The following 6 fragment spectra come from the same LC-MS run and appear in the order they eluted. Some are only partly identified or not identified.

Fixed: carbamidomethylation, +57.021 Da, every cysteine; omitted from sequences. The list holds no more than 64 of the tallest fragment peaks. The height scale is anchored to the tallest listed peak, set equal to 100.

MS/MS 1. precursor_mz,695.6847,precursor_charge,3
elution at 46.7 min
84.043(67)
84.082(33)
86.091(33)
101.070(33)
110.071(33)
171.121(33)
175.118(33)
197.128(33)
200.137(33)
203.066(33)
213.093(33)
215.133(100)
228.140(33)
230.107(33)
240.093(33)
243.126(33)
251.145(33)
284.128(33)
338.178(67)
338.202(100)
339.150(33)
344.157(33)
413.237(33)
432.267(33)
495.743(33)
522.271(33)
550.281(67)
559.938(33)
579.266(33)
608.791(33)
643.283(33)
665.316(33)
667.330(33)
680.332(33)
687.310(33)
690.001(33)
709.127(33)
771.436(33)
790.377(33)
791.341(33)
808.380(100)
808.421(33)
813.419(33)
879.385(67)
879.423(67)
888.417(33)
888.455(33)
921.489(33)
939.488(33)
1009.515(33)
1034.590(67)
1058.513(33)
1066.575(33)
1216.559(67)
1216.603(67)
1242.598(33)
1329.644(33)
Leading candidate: ELNLGGTAIGTGINSHPDYR
Reliability: highly likely
Explained peaks: 84.043 is E-H2O immonium, 110.071 is H immonium, 175.118 is y1, 338.178 is y2, 344.157 is y5 2+, 608.791 is y11 2+, 665.316 is y12 2+, 667.330 is b7-H2O, 687.310 is y5, 690.001 is parent-NH3 3+, 808.380 is y16 2+, 808.421 is b17-NH3 2+, 1009.515 is b11-H2O, 1058.513 is y9, 1216.559 is y11, 1329.644 is y12

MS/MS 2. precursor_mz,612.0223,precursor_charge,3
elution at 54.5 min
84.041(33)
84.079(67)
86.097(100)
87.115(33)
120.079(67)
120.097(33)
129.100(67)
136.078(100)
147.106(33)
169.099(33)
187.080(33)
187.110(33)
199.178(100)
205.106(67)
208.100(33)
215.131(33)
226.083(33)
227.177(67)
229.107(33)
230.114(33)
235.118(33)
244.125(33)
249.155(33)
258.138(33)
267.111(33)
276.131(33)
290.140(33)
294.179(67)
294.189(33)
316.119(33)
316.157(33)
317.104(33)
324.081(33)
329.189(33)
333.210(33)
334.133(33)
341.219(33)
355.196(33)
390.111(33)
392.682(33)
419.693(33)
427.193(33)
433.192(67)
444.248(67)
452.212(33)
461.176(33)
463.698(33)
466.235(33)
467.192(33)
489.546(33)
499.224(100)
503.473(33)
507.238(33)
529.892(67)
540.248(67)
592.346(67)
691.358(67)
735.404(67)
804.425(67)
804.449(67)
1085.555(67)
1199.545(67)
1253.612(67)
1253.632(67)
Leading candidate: ILLLKPAFQYSDNIAK
Reliability: about even
Explained peaks: 86.097 is L/I immonium, 120.079 is F immonium, 136.078 is Y immonium, 199.178 is a2, 227.177 is b2, 691.358 is y12 2+, 804.449 is y14 2+, 1253.612 is y11

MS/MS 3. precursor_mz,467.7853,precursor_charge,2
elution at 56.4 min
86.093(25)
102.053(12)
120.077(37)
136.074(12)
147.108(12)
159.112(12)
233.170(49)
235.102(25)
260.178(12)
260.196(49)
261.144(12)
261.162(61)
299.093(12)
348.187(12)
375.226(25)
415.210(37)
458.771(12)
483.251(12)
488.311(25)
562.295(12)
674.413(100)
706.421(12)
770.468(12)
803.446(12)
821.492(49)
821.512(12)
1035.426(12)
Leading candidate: IFSVLDLK
Reliability: about even
Also possible: LFSVLDLK, about even
Explained peaks for the leading candidate: 233.170 is a2, 260.196 is y2, 261.162 is b2, 375.226 is y3, 488.311 is y4, 674.413 is y6, 821.492 is y7

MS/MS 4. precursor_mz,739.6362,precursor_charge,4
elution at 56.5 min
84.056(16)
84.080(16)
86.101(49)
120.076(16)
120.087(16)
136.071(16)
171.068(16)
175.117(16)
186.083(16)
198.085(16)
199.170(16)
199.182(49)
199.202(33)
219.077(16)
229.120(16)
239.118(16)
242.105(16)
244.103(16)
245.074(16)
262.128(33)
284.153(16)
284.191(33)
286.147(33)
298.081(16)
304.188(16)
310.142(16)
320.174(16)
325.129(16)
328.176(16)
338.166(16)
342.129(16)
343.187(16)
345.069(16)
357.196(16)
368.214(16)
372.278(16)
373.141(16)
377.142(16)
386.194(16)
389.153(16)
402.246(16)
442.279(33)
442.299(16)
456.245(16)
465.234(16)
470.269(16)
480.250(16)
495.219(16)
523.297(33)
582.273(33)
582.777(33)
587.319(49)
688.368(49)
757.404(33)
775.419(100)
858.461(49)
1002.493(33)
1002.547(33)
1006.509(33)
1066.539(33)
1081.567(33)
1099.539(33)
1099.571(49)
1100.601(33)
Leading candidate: LIGWVGGVTHVIDTGSVTPGSM[Oxidation]STGQVQR
Reliability: highly likely
Explained peaks: 175.117 is y1, 199.182 is a2, 284.191 is b3, 286.147 is y2-NH3, 402.246 is y3, 442.279 is a4, 470.269 is b4, 582.273 is y11 2+, 582.777 is y11 2+ iso1, 587.319 is y5, 688.368 is y6, 757.404 is y7-H2O, 775.419 is y7, 1002.493 is y10-CH4SO, 1002.547 is b10-H2O, 1099.539 is y11-CH4SO

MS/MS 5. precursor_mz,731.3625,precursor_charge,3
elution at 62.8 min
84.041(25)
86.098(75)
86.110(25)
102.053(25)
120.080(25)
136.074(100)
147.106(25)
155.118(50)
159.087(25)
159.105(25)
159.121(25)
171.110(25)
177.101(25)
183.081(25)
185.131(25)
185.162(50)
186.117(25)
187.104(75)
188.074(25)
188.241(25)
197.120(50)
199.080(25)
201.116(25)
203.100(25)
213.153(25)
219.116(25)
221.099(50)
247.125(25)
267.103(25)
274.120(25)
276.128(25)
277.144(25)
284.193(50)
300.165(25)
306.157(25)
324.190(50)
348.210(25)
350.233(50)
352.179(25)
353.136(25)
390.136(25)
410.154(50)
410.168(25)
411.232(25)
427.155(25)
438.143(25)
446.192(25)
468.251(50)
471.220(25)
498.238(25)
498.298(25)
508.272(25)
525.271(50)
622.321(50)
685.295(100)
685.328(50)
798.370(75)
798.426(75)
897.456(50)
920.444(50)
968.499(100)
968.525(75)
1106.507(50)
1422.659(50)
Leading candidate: SVLGLWNSM[Oxidation]GYAVICGGYTK
Reliability: highly likely
Explained peaks: 86.098 is L/I immonium, 136.074 is Y immonium, 187.104 is b2, 411.232 is y3, 468.251 is y4, 525.271 is y5, 685.295 is y6, 798.370 is y7, 897.456 is y8, 968.499 is y9, 1422.659 is y13

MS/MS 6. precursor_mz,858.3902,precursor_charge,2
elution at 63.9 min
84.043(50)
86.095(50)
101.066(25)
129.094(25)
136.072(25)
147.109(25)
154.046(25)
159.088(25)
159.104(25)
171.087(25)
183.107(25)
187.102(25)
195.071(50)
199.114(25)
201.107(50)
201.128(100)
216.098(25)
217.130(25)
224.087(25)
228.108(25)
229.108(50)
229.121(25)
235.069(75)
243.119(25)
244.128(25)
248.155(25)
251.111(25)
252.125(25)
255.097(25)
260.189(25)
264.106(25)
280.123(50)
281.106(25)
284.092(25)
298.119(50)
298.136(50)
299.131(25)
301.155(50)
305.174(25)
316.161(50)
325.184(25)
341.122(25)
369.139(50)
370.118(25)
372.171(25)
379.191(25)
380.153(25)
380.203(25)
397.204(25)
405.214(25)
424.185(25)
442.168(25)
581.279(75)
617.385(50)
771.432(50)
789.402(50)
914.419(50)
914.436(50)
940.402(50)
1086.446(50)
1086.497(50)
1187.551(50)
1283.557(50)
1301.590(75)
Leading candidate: DLSVNTGDWFSDMTK
Reliability: about even
Explained peaks: 86.095 is L/I immonium, 229.121 is b2, 298.136 is b3-H2O, 397.204 is b4-H2O, 914.419 is y7, 1086.446 is y9, 1283.557 is y11-H2O

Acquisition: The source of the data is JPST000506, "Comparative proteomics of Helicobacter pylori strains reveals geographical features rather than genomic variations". The sample: organism: Helicobacter pylori. The digesting enzyme was trypsin.